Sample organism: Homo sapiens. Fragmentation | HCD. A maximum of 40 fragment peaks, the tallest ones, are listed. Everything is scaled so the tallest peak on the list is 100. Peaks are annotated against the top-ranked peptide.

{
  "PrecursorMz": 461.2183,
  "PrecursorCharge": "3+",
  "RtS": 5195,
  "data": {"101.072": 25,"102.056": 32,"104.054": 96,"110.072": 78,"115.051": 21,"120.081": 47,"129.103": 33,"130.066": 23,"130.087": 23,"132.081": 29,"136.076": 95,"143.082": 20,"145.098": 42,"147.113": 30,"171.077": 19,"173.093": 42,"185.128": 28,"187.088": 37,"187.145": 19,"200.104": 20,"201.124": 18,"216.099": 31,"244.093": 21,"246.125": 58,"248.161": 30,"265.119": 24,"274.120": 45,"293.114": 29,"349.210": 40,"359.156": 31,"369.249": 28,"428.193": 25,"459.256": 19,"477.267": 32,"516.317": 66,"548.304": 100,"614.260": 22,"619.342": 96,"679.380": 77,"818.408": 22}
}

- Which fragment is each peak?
  147.113 y1, 248.161 y2, 349.210 y3, 477.267 y4, 548.304 y5, 619.342 y6, 274.120 b2, 129.103 y1-18, 130.087 y1-17, 459.256 y4-18, 428.193 b4-18, 614.260 b6-18, 246.125 a2, 359.156 int. TAAD, 101.072 immonium Q, 104.054 immonium M

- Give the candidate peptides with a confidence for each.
  SWTAADMAAQTTK
Confidence: 99%

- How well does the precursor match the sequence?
  Theory gives m/z 461.2187; the error is then -0.9 ppm.